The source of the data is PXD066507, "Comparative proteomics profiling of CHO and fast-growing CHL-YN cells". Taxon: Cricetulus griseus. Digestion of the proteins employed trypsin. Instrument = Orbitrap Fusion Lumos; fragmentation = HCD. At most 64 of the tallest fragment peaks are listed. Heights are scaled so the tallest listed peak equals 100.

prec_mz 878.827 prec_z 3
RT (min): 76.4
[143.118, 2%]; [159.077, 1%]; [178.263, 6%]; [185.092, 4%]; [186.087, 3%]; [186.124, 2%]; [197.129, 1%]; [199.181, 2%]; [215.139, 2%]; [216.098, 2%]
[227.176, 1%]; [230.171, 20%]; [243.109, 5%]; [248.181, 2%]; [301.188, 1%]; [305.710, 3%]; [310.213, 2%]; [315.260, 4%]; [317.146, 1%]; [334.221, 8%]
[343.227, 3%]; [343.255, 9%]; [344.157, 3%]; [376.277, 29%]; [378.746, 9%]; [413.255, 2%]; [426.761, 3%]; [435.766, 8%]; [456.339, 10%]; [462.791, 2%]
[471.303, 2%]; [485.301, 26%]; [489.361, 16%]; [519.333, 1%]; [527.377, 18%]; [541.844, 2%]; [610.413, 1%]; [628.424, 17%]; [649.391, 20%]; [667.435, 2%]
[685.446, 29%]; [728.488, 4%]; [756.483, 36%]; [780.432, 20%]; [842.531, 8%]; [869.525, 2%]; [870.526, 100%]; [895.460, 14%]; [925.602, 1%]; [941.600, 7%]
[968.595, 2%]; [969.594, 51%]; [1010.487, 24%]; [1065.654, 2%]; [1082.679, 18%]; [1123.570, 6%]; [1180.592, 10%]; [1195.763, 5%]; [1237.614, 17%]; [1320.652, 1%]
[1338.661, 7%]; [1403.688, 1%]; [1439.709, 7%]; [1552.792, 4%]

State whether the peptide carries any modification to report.
Yes, the peptide has a TMT 6/10/11-plex tag on the N-terminus, carbamidomethylation on C19 and a TMT 6/10/11-plex tag on K21.

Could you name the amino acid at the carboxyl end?
K, lysine.

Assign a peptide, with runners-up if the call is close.
(tmt)-ILATGANVILTTGGIDDMC(cam)LK(tmt), secure

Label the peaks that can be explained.
int. TG 159.077
int. AN 186.087
int. LT-H2O 197.129
int. IL-CO 199.181
int. LT 215.139
int. TGG 216.098
int. IL 227.176
tag ion 230.171
int. GAN 243.109
a1 315.260
int. TTGG 317.146
b1 343.255
int. TGAN 344.157
y1 376.277
b2 456.339
y2 489.361
b3 527.377
b4-H2O 610.413
b4 628.424
y3 649.391
b5-H2O 667.435
b5 685.446
a6 728.488
b6 756.483
y4 780.432
a7 842.531
b7 870.526
y5 895.460
a8 941.600
b8 969.594
y6 1010.487
b9-NH3 1065.654
b9 1082.679
y7 1123.570
y8 1180.592
b10 1195.763
y9 1237.614
y10-H2O 1320.652
y10 1338.661
y11 1439.709
y12 1552.792